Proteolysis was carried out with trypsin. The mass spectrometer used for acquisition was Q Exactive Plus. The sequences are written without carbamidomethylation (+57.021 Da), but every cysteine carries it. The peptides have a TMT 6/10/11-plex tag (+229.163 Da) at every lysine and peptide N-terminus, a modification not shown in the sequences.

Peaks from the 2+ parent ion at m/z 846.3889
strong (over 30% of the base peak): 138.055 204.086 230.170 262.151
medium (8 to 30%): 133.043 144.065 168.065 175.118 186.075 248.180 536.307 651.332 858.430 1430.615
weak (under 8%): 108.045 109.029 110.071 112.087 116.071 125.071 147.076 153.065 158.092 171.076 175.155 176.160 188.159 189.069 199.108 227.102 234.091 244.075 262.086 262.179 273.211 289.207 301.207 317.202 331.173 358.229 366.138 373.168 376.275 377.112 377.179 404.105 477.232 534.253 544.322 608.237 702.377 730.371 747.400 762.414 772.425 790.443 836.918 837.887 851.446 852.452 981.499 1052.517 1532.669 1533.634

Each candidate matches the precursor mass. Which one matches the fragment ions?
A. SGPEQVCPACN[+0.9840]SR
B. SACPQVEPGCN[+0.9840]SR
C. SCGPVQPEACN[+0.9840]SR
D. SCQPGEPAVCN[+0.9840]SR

SCGPVQPEACN[+0.9840]SR, listed as C. Totals of matched b and y ions: 6 for A, 5 for B, 10 for C and 6 for D.

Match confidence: 99%
Marked peaks: 112.087 is R-NH3 immonium, 133.043 is C(cam) immonium, 158.092 is y(1)-NH3, 175.118 is y(1), 230.170 is cleaved tag, 262.151 is y(2), 289.207 is a(1), 317.202 is b(1), 377.179 is y(3), 477.232 is b(2), 534.253 is b(3), 608.237 is y(5), 702.377 is a(5), 730.371 is b(5), 858.430 is b(6), 1430.615 is b(11)